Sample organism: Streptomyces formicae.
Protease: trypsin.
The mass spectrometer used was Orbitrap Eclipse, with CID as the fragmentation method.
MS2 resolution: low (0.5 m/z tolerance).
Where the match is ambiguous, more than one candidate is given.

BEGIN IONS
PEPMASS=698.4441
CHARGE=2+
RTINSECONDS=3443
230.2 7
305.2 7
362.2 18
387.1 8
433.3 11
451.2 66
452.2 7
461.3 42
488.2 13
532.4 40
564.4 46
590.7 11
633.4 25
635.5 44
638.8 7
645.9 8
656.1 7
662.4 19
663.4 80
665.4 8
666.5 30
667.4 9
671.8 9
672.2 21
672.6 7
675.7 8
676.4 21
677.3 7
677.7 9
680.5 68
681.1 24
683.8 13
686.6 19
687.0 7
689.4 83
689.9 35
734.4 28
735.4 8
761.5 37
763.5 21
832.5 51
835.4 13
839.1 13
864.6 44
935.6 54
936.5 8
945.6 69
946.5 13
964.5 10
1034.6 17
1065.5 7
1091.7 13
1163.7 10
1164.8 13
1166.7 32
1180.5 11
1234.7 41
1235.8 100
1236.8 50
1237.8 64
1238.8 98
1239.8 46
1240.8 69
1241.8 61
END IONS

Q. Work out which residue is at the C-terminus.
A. K (lysine).

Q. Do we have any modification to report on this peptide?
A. Yes. What should be reported: a TMTpro tag on the N-terminus and a TMTpro tag on K8.

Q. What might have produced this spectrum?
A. {"(+304.21)-GVATQALK(+304.21)": "confident, 99%"}

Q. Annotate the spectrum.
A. y1 = 451.2, y2 = 564.4, y3 = 635.5, y4 = 763.5, y5 = 864.6, y6 = 935.6, y7 = 1034.6, b1 = 362.2, b2 = 461.3, b3 = 532.4, b4 = 633.4, b5 = 761.5, b6 = 832.5, b7 = 945.6, a2 or y1-H2O = 433.3, parent-H2O++ = 689.4, y1 isotope = 452.2, y6 isotope = 936.5, b7 isotope = 946.5